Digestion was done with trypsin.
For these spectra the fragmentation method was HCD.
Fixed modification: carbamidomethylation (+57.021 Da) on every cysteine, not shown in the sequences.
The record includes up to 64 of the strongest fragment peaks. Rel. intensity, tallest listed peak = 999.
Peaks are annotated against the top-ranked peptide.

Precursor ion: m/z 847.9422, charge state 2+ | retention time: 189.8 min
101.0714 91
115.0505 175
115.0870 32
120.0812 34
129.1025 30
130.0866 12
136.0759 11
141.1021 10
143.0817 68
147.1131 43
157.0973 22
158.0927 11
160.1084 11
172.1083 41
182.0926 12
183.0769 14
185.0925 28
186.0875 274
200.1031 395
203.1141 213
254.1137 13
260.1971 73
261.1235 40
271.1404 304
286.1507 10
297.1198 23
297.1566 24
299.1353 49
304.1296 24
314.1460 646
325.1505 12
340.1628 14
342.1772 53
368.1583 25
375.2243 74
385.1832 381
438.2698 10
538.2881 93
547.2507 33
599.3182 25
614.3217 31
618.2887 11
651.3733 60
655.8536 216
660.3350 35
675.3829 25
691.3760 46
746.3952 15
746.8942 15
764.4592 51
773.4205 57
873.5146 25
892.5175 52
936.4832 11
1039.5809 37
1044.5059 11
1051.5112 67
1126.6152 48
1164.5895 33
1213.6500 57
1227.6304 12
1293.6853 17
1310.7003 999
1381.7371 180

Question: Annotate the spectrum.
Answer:
* 1310.7003 = y11
* 314.1460 = b3
* 200.1031 = internal-AQ
* 385.1832 = b4
* 271.1404 = internal-AQA
* 186.0875 = b2
* 655.8536 = y11++
* 1381.7371 = y12
* 115.0505 = b1
* 538.2881 = y4
* 101.0714 = imm(Q)
* 375.2243 = y3
* 260.1971 = y2
* 651.3733 = y5
* 1213.6500 = y10
* 892.5175 = y7
* 764.4592 = y6
* 1126.6152 = y9
* 691.3760 = y12++
* 147.1131 = y1
* 172.1083 = internal-AQ-CO
* 1039.5809 = y8
* 660.3350 = internal-PSSFQL
* 120.0812 = imm(F)
* 547.2507 = internal-PSSFQ
* 129.1025 = y1-H2O
* 185.0925 = internal-PS
* 368.1583 = b4-NH3
* 297.1566 = internal-QAP
* 297.1198 = b3-NH3
* 157.0973 = internal-PS-CO
* 1293.6853 = y11-NH3
* 746.8942 = y13-NH3++
* 746.3952 = y13-H2O++
* 130.0866 = y1-NH3
* 136.0759 = imm(Y)
* 1044.5059 = b10
* 158.0927 = a2
* 286.1507 = a3

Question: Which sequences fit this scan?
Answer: (carb)-AAQAPSSFQLLYDLK
Confidence: firm, 99%

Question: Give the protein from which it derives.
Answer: C-1-tetrahydrofolate synthase, cytoplasmic (MTHFD1, P11586), residues 805 to 819.

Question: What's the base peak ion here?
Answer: The peak at m/z 1310.7003 is the ion y11, which here means the last 11 residues (PSSFQLLYDLK), charge 1+.

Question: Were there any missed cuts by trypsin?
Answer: Missed cleavages: none.

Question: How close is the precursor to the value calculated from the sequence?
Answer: Calculation gives m/z 847.9410, hence an error of +1.4 ppm.